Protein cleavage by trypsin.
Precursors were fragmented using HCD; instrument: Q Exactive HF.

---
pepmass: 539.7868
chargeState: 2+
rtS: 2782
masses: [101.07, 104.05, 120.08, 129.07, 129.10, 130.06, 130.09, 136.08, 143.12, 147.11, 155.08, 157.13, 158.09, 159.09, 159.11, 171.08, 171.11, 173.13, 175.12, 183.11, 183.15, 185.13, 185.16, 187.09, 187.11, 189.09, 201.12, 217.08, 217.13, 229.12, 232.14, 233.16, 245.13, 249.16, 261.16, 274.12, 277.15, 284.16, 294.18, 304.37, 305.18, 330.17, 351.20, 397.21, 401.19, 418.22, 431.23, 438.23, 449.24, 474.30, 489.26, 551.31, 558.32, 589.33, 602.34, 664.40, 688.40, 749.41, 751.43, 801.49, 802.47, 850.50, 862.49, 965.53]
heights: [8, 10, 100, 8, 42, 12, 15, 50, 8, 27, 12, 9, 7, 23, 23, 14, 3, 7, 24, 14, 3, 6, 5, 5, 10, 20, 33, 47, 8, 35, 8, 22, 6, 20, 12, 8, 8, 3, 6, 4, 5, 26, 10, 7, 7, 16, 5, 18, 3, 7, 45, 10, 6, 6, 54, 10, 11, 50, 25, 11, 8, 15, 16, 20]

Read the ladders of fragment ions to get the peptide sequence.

Precursor neutral mass is 1077.559 Da (m/z 539.7868, charge state 2+).

y series | from C-terminus | start H2O + H+ (19.018):
y1 175.12: +156.10 = R
y2 232.14: +57.02 = G
y3 418.22: +186.08 = W
y4 489.26: +71.04 = A
y5 602.34: +113.08 = L/I
y6 749.41: +147.07 = F
y7 862.49: +113.08 = L/I
Last y ion to whole peptide (MH+): 216.08 = a gap that fits C + L/I, or D + T, or E + S (order open)

Series: b; read from: N-terminus; start: a proton (1.007):
b2 217.08: +216.07 = a gap that fits D + T, or E + S (order open)
b3 330.17: +113.09 = L/I

Together the steps give {216.07}LFLAWGR, with each open stretch written as its mass. L is written for L/I.

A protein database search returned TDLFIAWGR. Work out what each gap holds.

216.07: TD, 216.075 by calculation
Calculated mass 1077.561 Da; observed 1077.559 Da.

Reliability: 95%
Peak labels: Imm-F 120.08, IA-CO internal 157.13, y1-NH3 158.09, Imm-W 159.09, y1 175.12, IA internal 185.13, a2 189.09, DL-CO internal 201.12, b2 217.08, DL internal 229.12, y2 232.14, LF-CO internal 233.16, LF internal 261.16, b3 330.17, y3-NH3 401.19, y3 418.22, y4 489.26, y5 602.34, y6 749.41, y7 862.49